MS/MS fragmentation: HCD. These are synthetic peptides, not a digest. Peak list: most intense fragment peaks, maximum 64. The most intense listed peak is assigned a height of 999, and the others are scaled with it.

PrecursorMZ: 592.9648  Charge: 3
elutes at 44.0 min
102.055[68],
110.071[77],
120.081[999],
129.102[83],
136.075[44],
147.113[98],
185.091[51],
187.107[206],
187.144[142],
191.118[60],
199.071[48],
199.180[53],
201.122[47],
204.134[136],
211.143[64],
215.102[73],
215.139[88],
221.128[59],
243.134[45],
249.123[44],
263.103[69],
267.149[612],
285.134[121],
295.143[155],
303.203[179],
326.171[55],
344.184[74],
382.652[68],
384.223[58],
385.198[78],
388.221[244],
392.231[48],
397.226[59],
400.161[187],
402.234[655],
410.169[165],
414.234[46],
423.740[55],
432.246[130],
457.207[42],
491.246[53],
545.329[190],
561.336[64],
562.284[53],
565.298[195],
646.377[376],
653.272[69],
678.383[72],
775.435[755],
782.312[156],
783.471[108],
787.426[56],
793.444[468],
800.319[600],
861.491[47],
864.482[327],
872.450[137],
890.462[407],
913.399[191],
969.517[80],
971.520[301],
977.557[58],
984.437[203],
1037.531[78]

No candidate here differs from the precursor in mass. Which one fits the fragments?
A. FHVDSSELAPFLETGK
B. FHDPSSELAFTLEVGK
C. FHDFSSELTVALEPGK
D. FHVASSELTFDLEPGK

B
Ion types: b and y; matched: 3 for A, 16 for B, 4 for C and 3 for D.

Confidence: high, 99%
Fragment assignments: y1 147.113 | y2 204.134 | y3 303.203 | y4 432.246 | y5 545.329 | y6 646.377 | y7 793.444 | y7++ 397.226 | y8 864.482 | y9 977.557 | b2 285.134 | b3 400.161 | b7 800.319 | b8 913.399 | b8++ 457.207 | b9 984.437 | y1-H2O 129.102 | y2-NH3 187.107 | y4-H2O 414.234 | y7-H2O 775.435 | y7-H2O++ 388.221 | y8-H2O++ 423.740 | b6-H2O 653.272 | b7-H2O 782.312 | PS internal 185.091 | TL-CO internal 187.144 | TL internal 215.139 | FT-CO internal 221.128 | EL internal 243.134 | FT internal 249.123 | TLE-H2O internal 326.171 | TLE internal 344.184 | FTLE internal 491.246 | immonium E 102.055 | immonium H 110.071 | immonium F 120.081